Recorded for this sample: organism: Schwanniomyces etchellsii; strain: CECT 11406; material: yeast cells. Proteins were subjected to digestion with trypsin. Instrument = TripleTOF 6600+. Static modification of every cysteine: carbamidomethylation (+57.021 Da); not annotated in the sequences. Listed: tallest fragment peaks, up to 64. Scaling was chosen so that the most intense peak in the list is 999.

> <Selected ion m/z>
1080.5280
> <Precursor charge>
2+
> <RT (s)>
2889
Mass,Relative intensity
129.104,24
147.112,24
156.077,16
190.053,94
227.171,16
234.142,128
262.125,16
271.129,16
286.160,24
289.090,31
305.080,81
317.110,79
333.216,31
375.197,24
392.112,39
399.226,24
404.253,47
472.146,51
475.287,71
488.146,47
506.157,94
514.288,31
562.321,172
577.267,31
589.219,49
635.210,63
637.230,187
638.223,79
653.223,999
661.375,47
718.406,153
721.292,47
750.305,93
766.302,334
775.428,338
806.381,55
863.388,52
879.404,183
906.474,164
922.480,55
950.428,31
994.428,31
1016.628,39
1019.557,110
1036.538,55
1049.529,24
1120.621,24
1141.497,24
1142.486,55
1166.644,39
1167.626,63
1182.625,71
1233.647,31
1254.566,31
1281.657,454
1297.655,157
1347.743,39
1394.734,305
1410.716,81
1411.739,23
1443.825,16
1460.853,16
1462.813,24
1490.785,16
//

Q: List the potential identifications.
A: [Acetyl]-M[Oxidation]DSNFLIDFLMGGVSAAVSK - 90%

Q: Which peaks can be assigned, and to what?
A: 653.223: b(5)+ | 1281.657: y(13)+ | 775.428: y(9)+ | 766.302: b(6)+ | 1394.734: y(14)+ | 879.404: b(7)+ | 562.321: y(6)+ | 906.474: y(10)+ | 718.406: y(8)+ | 234.142: y(2)+ | 1019.557: y(11)+ | 190.053: b(1)+ | 506.157: b(4)+ | 305.080: b(2)+ | 317.110: int. DSN | 475.287: y(5)+ | 635.210: b(5)-H2O+ | 404.253: y(4)+ | 488.146: b(4)-H2O+ | 661.375: y(7)+ | 392.112: b(3)+ | 1166.644: y(12)+ | 333.216: y(3)+ | 994.428: b(8)+ | 1254.566: b(10)+ | 1141.497: b(9)+ | 129.104: y(1)-H2O+ | 147.112: y(1)+ | 1490.785: y(15)-NH3+

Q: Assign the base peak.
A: Ion b(5)+ is the peak at m/z 653.223: the first 5 residues (MDSNF), charge 1+.

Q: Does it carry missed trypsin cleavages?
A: Zero.

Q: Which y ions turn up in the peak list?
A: y1, y2, y3, y4, y5, y6, y7, y8, y9, y10, y11, y12, y13 and y14.

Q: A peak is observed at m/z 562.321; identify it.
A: The ion at m/z 562.321 is y(6)+, corresponding to the last 6 residues (SAAVSK), charge 1+.